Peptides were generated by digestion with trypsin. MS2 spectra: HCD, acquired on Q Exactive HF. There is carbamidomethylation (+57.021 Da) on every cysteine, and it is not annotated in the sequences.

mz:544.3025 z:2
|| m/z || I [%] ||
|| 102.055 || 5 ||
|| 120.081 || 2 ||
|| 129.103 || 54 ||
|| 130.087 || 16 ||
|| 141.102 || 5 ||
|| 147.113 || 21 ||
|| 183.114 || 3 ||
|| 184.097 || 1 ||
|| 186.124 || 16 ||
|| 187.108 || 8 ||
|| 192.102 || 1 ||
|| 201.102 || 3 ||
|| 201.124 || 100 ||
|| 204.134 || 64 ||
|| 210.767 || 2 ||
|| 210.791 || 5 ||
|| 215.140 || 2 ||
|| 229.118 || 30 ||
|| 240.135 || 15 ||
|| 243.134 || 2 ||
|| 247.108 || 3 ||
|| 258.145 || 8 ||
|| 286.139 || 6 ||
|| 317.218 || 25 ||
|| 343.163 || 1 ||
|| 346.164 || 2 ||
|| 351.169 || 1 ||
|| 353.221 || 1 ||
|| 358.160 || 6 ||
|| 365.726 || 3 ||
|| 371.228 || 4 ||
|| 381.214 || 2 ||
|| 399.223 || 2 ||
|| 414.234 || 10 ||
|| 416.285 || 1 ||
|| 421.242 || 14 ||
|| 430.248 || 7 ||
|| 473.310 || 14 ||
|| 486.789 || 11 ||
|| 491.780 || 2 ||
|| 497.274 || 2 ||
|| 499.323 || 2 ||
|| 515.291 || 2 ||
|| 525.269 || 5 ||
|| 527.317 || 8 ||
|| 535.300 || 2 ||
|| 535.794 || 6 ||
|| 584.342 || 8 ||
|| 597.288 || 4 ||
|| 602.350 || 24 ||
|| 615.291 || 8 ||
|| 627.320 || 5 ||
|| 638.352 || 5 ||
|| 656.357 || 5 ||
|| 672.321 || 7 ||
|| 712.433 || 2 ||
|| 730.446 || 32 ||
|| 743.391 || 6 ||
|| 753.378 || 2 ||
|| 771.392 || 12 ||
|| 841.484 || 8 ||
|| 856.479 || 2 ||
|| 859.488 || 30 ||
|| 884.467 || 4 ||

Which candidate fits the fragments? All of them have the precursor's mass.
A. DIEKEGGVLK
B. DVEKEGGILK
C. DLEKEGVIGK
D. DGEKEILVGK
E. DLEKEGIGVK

The peptide is DLEKEGVIGK (C).

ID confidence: 0.99
Fragment matches: [(201.12, "a2"), (204.13, "y2"), (129.10, "y1-H2O"), (730.45, "y7"), (229.12, "b2"), (859.49, "y8"), (317.22, "y3"), (602.35, "y6"), (147.11, "y1"), (130.09, "y1-NH3"), (186.12, "y2-H2O"), (240.14, "internal-EK-H2O"), (421.24, "y8-H2O(2+)"), (473.31, "y5"), (771.39, "b7"), (486.79, "y9(2+)"), (414.23, "internal-KEGV"), (841.48, "y8-H2O"), (584.34, "y6-H2O"), (187.11, "y2-NH3"), (258.15, "internal-EK"), (672.32, "b6"), (430.25, "y8(2+)"), (286.14, "internal-EGV"), (358.16, "b3"), (535.79, "precursor-NH3(2+)"), (743.39, "a7"), (102.06, "imm E"), (884.47, "b8"), (371.23, "internal-LEK"), (597.29, "b5-H2O"), (365.73, "y7(2+)"), (399.22, "internal-EGVI"), (535.30, "precursor-H2O(2+)"), (856.48, "a8"), (215.14, "internal-LE-CO"), (243.13, "internal-LE"), (753.38, "b7-H2O"), (712.43, "y7-H2O"), (416.29, "y4"), (353.22, "internal-LEK-H2O")]